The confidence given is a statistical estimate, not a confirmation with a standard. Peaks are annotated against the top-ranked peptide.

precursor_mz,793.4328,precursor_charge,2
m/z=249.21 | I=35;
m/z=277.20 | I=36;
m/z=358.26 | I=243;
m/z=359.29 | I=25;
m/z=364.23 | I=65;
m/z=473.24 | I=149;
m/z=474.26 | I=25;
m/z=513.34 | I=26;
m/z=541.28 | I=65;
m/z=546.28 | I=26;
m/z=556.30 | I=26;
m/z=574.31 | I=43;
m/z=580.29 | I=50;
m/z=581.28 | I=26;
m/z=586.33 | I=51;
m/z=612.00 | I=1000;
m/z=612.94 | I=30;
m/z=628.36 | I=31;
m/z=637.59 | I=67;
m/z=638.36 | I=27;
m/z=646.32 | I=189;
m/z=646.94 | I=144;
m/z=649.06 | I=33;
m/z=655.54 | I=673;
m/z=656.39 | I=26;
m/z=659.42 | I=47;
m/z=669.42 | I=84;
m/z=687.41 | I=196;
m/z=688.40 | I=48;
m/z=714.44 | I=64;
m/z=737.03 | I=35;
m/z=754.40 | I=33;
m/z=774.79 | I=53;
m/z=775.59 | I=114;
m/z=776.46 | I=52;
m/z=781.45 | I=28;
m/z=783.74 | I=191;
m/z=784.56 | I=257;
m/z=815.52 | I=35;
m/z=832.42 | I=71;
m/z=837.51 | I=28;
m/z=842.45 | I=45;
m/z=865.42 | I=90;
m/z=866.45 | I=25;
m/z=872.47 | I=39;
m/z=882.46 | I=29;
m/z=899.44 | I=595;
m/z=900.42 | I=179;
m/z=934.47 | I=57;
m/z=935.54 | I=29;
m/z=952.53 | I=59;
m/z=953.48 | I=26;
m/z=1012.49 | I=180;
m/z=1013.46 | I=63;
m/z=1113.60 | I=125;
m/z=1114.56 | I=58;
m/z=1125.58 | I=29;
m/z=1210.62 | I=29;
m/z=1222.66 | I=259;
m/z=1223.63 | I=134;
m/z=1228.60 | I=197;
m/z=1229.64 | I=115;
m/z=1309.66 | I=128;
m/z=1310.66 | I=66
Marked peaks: 358.26 is y3+, 473.24 is y4+, 586.33 is y5+, 714.44 is y6+, 842.45 is y7+, 899.44 is y8+, 1012.49 is y9+, 1125.58 is y10+, 1222.66 is y11+, 612.00 is y11++, 1309.66 is y12+, 655.54 is y12++, 737.03 is y13++, 277.20 is b2+, 364.23 is b3+, 574.31 is b5+, 687.41 is b6+, 872.47 is b8+, 1113.60 is b10+, 1228.60 is b11+, 882.46 is y8-NH3+, 646.32 is y12-H2O++, 556.30 is b5-H2O+, 669.42 is b6-H2O+, 1210.62 is b11-H2O+, 249.21 is a2+, 546.28 is a5+, 659.42 is a6+, 784.56 is prec-H2O++, 359.29 is y3+ M+1, 474.26 is y4+ M+1, 688.40 is b6+ M+1, 900.42 is y8+ M+1, 1013.46 is y9+ M+1, 1114.56 is b10+ M+1, 1223.63 is y11+ M+1, 1229.64 is b11+ M+1, 1310.66 is y12+ M+1
Ranked matches: {"LYSPLIGQQLDPNK": "high, 99%"}
Modified residues: none; Monoisotopic mass: 1584.8512 Da; Precursor error: -0.1 ppm; Backbone bonds with an ion: 11 of 13; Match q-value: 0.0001; Measured neutral mass: 1584.851 Da

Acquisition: The biological material was derived from Magallana gigas. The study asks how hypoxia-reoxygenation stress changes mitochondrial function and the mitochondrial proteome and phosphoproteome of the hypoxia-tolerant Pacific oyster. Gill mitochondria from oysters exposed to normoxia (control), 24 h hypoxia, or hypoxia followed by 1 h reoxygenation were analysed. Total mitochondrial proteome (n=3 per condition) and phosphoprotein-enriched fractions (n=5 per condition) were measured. The sample: material: gill mitochondria; extract: phosphoprotein-enriched mitochondrial proteins. Enzyme used for proteolysis: trypsin. The fragment scans are low resolution (about ±0.5 m/z).